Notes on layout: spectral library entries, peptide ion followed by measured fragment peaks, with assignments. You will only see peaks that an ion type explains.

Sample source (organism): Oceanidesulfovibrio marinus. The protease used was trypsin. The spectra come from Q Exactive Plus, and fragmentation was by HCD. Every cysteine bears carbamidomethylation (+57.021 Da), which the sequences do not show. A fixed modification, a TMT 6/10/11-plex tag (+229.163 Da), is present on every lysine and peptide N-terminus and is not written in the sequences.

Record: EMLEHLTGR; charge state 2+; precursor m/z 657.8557
110.071/67.1 <immonium H>
112.087/14.6 <immonium R-17>
158.092/18.0 <y1-17>
175.119/91.9 <y1>
230.170/100.0 <intact tag>
232.140/12.5 <y2>
331.216/15.3 <a1>
359.213/9.6 <b1>
435.222/17.2 <b5(2+)>
583.330/16.4 <y5>
649.344/13.5 <parent-17(2+)>
732.380/26.5 <b4>
825.455/9.3 <y7>
Confidence: 99%

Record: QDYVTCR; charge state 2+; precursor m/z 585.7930
112.087/15.8 <immonium R-17>
133.043/16.0 <immonium C(cam)>
136.075/5.3 <immonium Y>
157.108/4.7 <y1-18>
158.092/18.9 <y1-17>
175.119/100.0 <y1>
230.170/62.1 <intact tag>
262.085/12.1 <internal TC>
318.122/27.2 <y2-17>
330.232/6.8 <a1>
335.148/7.4 <y2>
358.228/20.9 <b1>
419.170/15.3 <y3-17>
436.196/7.8 <y3>
473.255/68.8 <b2>
535.265/5.5 <y4>
576.788/14.8 <parent-18(2+)>
577.275/9.2 <parent-17(2+)>
636.319/27.3 <b3>
698.328/59.3 <y5>
707.391/5.5 <a4>
735.387/26.7 <b4>
813.356/14.0 <y6>
818.421/6.3 <b5-18>
836.432/16.4 <b5>
996.458/6.8 <b6>
Confidence: 99%

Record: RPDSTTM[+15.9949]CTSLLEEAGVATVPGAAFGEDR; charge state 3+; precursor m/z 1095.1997
175.119/12.7 <y1>
230.170/3.5 <intact tag>
290.145/5.8 <y2>
299.679/4.2 <b3(2+)>
386.270/6.5 <b1>
460.216/14.9 <y9(2+)>
476.209/4.7 <y4>
598.351/14.9 <b3>
623.279/4.5 <y5>
682.812/2.8 <b10-18(2+)>
691.816/6.2 <b10(2+)>
694.315/4.9 <y6>
739.352/4.6 <b11-18(2+)>
748.357/16.3 <b11(2+)>
765.356/2.8 <y7>
804.900/16.0 <b12(2+)>
822.373/5.1 <y8>
869.420/18.2 <b13(2+)>
919.426/100.0 <y9>
933.942/25.7 <b14(2+)>
969.460/23.6 <b15(2+)>
997.972/32.7 <b16(2+)>
1018.495/12.0 <y10>
1047.505/21.3 <b17(2+)>
1083.025/16.5 <b18(2+)>
1119.543/24.5 <y11>
1124.542/16.7 <b19-18(2+)>
1133.548/7.5 <b19(2+)>
1174.073/6.3 <b20-18(2+)>
1174.579/10.7 <b20-17(2+)>
1183.085/2.8 <b20(2+)>
1190.580/31.5 <y12>
1289.645/5.2 <y13>
1346.670/17.7 <y14>
1417.707/8.8 <y15>
1546.747/4.2 <y16>
1675.799/3.5 <y17>
Confidence: 99%

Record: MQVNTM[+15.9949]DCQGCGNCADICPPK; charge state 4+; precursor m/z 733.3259
133.043/34.2 <immonium C(cam)>
218.059/2.7 <internal GC>
230.170/8.6 <intact tag>
232.074/3.8 <internal CA>
237.168/10.9 <y2(2+)>
275.080/3.2 <internal NC>
285.694/58.4 <y3(2+)>
289.096/2.7 <internal CQ>
332.102/6.0 <internal CGN>
347.101/12.9 <internal CAD>
361.210/3.7 <b1>
365.709/11.8 <y4(2+)>
376.275/50.2 <y1>
389.123/2.5 <internal GCGN>
461.145/3.7 <internal DCQG>
473.328/53.6 <y2>
489.269/9.4 <b2>
552.370/4.0 <y3-18>
560.341/2.7 <a3>
570.380/100.0 <y3>
588.337/15.8 <b3>
702.380/18.4 <b4>
730.411/24.7 <y4>
785.415/2.7 <b5-18>
803.430/8.1 <b5>
950.465/8.4 <b6>
958.521/3.5 <y6>
1001.487/2.8 <b7-64>
1065.490/8.3 <b7>
1225.520/4.3 <b8>
1353.578/7.1 <b9>
Confidence: 99%